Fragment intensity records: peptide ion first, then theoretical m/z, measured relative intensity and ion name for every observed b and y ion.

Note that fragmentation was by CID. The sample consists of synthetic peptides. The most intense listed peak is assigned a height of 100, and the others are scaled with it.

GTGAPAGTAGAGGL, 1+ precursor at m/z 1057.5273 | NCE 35
445.24 1 y6
546.29 5 y7
603.31 9 y8
684.33 6 b9
771.40 100 y10
812.39 9 b11
842.44 8 y11
869.41 4 b12
899.46 15 y12
926.43 6 b13
1000.51 1 y13

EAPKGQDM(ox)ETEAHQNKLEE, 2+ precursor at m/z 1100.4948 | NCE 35
518.28 4 y4
632.33 8 y5
726.34 14 b7
760.38 6 y6
873.38 2 b8
887.88 14 y15^2+
897.44 42 y7
905.90 6 b16^2+
951.93 4 y16^2+
962.45 12 b17^2+
968.48 58 y8
1000.45 100 y17^2+
1002.42 6 b9
1026.97 46 b18^2+
1035.97 28 y18^2+
1103.47 2 b10
1198.57 8 y10
1232.51 6 b11
1303.55 2 b12
1327.61 4 y11
1440.61 4 b13
1474.65 28 y12
1568.66 4 b14
1589.67 4 y13
1774.75 8 y15

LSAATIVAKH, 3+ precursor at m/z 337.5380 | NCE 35
156.08 6 y1
201.12 16 b2
227.64 3 y4^2+
355.21 3 y3
370.23 7 y7^2+
405.75 100 y8^2+
444.25 1 b5
449.26 68 y9^2+
454.28 32 y4

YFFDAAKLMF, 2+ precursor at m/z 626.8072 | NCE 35
297.13 12 y2
305.18 2 y5^2+
311.14 24 b2
398.21 2 y7^2+
410.21 7 y3
422.21 2 b7^2+
458.21 6 b3
471.74 11 y8^2+
478.75 14 b8^2+
538.31 14 y4
544.27 100 b9^2+
545.28 7 y9^2+
573.23 10 b4
609.34 44 y5
644.27 8 b5
680.38 11 y6
715.31 13 b6
795.41 19 y7
843.40 10 b7
942.48 55 y8
956.49 30 b8
1087.53 67 b9
1089.54 4 y9

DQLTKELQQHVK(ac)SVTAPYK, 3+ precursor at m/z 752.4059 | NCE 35
239.64 4 y4^2+
244.09 19 b2
290.16 2 y5^2+
293.66 1 b5^2+
310.18 5 y2
339.69 3 y6^2+
357.18 9 b3
358.18 3 b6^2+
383.21 4 y7^2+
407.23 38 y3
414.73 3 b7^2+
458.22 8 b4
468.26 4 y8^2+
478.27 16 y4
517.80 9 y9^2+
542.79 2 b9^2+
579.31 13 y5
586.32 16 b5
611.31 25 b10^2+
650.36 10 y11^2+
660.85 17 b11^2+
678.38 16 y6
714.39 100 y12^2+
715.36 26 b6
745.90 6 b12^2+
765.41 29 y7
770.93 25 y13^2+
789.42 15 b13^2+
828.45 13 b7
835.45 43 y14^2+
838.95 10 b14^2+
889.48 12 b15^2+
899.50 54 y15^2+
924.99 13 b16^2+
935.52 54 y8
950.02 93 y16^2+
956.50 10 b8
973.52 13 b17^2+
1006.56 60 y17^2+
1034.59 39 y9
1055.05 25 b18^2+
1070.59 7 y18^2+
1084.56 17 b9
1171.65 14 y10
1221.62 7 b10
1299.71 3 y11
1320.69 3 b11

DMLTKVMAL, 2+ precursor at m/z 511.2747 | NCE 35
203.14 21 y2
247.07 59 b2
331.70 2 y6^2+
334.18 8 y3
360.16 32 b3
388.24 7 y7^2+
433.25 10 y4
445.73 18 b8^2+
453.76 4 y8^2+
461.21 18 b4
561.34 25 y5
589.30 6 b5
662.39 97 y6
688.37 12 b6
775.47 100 y7
819.41 38 b7
890.45 42 b8

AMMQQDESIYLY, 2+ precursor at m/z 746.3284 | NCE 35
295.17 26 y2
334.13 4 b3
458.23 49 y3
462.18 4 b4
571.31 9 y4
590.24 19 b5
658.34 21 y5
705.27 5 b6
787.39 4 y6
834.31 26 b7
902.41 9 y7
921.34 12 b8
1030.47 5 y8
1034.43 100 b9
1158.53 4 y9
1197.49 84 b10
1310.58 12 b11

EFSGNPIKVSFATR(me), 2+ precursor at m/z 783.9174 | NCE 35
290.18 1 y2
361.22 4 y3
411.75 2 y7^2+
468.29 1 y8^2+
508.29 9 y4
516.81 19 y9^2+
530.28 2 b10^2+
535.21 5 b5
573.84 7 y10^2+
595.32 46 y5
602.35 8 y11^2+
603.81 3 b11^2+
632.27 2 b6
639.33 2 b12^2+
645.86 31 y12^2+
689.85 1 b13^2+
694.39 45 y6
719.40 21 y13^2+
745.35 4 b7
822.48 39 y7
873.45 2 b8
935.57 8 y8
972.51 12 b9
1032.62 100 y9
1059.55 5 b10
1146.66 4 y10
1203.68 4 y11
1290.72 3 y12
1378.70 11 b13

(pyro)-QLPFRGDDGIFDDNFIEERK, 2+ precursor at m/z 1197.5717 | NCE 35
432.26 3 y3
625.35 3 b5
682.37 1 b6
797.39 28 b7
821.45 1 y6
912.42 100 b8
917.43 4 b16^2+
935.49 37 y7
969.44 1 b9
1050.52 34 y8
1082.53 3 b10
1085.51 1 y18^2+
1124.52 25 b19^2+
1165.55 4 y9
1229.59 2 b11
1312.62 2 y10
1344.62 40 b12
1459.65 38 b13
1482.72 57 y12
1573.69 1 b14
1597.75 12 y13
1720.76 1 b15
1769.80 2 y15
1833.84 1 b16
1962.89 6 b17

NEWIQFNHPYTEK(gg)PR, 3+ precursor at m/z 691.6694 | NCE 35
244.09 24 b2
257.66 1 y3^2+
272.17 7 y2
372.70 3 y5^2+
430.17 71 b3
454.24 3 y6^2+
502.76 10 y7^2+
514.31 7 y3
535.25 3 b8^2+
543.26 26 b4
571.29 25 y8^2+
583.77 5 b9^2+
628.31 29 y9^2+
643.35 8 y4
665.30 13 b10^2+
671.31 15 b5
701.85 28 y10^2+
744.40 5 y5
765.88 54 y11^2+
780.35 9 b12^2+
818.38 11 b6
822.42 89 y12^2+
901.42 3 b13^2+
907.46 18 y6
915.46 100 y13^2+
932.43 4 b7
949.94 1 b14^2+
979.98 3 y14^2+
1004.52 14 y7
1069.48 3 b8
1141.57 2 y8
1166.54 2 b9
1255.62 3 y9